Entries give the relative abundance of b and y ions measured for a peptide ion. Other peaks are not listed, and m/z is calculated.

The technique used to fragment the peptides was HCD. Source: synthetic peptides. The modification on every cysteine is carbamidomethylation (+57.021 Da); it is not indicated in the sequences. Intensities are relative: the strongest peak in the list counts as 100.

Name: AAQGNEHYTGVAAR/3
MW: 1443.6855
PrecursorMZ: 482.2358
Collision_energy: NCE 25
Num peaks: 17
136.074 3 immonium Y
143.081 30 b2
175.119 5 y1
246.156 2 y2
271.140 7 b3
317.193 11 y3
436.188 1 b8++
437.730 6 y8++
473.283 7 y5
502.251 4 y9++
559.273 6 y10++
574.331 7 y6
587.784 100 y11++
651.813 58 y12++
687.331 15 y13++
737.394 6 y7
874.453 2 y8

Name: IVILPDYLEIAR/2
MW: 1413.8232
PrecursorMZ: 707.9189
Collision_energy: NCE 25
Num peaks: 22
175.119 1 y1
213.160 35 b2
246.156 1 y2
326.244 54 b3
359.240 1 y3
439.328 11 b4
488.283 1 y4
488.759 22 y8++
536.381 1 b5
545.301 10 y9++
601.367 1 y5
601.843 1 y10++
651.377 1 y11++
764.430 3 y6
814.471 1 b7
879.457 2 y7
927.555 1 b8
976.510 100 y8
1056.598 1 b9
1089.594 18 y9
1202.678 22 y10
1301.746 1 y11

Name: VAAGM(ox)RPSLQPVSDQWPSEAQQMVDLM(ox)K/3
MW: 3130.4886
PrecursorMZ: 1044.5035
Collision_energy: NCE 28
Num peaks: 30
147.113 9 y1
171.113 13 b2
242.150 8 b3
294.148 14 y2
299.171 13 b4
311.167 7 y5++
407.232 16 y3
514.271 15 b10++
522.259 33 y4
562.798 11 b11++
602.308 8 b6
612.332 14 b12++
621.328 14 y5
696.828 48 y12++
752.368 23 y6
777.391 18 b15++
789.868 17 y13++
870.430 30 b16++
880.427 12 y7
899.477 15 b9
1008.485 12 y8
1026.994 8 b19++
1027.535 100 b10
1079.522 17 y9
1223.656 23 b12
1392.650 83 y12
1425.715 15 b14
1553.774 17 b15
1578.729 11 y13
1739.853 23 b16